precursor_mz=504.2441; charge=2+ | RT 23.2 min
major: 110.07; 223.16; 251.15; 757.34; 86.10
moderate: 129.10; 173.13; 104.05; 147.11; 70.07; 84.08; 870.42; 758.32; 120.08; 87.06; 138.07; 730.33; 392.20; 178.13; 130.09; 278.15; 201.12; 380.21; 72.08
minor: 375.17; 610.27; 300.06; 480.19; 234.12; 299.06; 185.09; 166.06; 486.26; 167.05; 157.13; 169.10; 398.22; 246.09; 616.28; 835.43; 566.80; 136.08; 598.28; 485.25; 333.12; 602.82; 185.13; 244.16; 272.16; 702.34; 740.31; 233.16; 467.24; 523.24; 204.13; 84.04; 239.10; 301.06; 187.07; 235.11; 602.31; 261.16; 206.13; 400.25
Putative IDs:
1. HIFSMNMK	99%
Modifications: none; Share of listed intensity explained: 76%; Bond coverage: 7 of 7; Measured neutral mass: 1006.474 Da
Fragment matches:
m/z 84.08: immonium K-NH3
m/z 86.10: immonium L/I
m/z 87.06: immonium N
m/z 104.05: immonium M
m/z 110.07: immonium H
m/z 120.08: immonium F
m/z 129.10: y1-H2O
m/z 130.09: y1-NH3
m/z 147.11: y1
m/z 223.16: a2
m/z 233.16: internal IF-CO
m/z 234.12: b4-H2O++
m/z 235.11: internal FS
m/z 246.09: internal MN
m/z 251.15: b2
m/z 261.16: internal IF
m/z 278.15: y2
m/z 333.12: internal SMN
m/z 375.17: y3-NH3
m/z 380.21: b3-H2O
m/z 392.20: y3
m/z 398.22: b3
m/z 467.24: b4-H2O
m/z 480.19: internal FSMN
m/z 485.25: b4
m/z 523.24: y4
m/z 598.28: b5-H2O
m/z 610.27: y5
m/z 616.28: b5
m/z 702.34: a6
m/z 730.33: b6
m/z 740.31: y6-NH3
m/z 757.34: y6
m/z 870.42: y7

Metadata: organism=Homo sapiens. Recorded for this sample: run type: fraction series; strain: Hep3B; material: cells; health: hepatocellular carcinoma; method: Q Exactive, data-dependent LC-MS/MS; fraction: fraction 14. Fragmentation was done with HCD.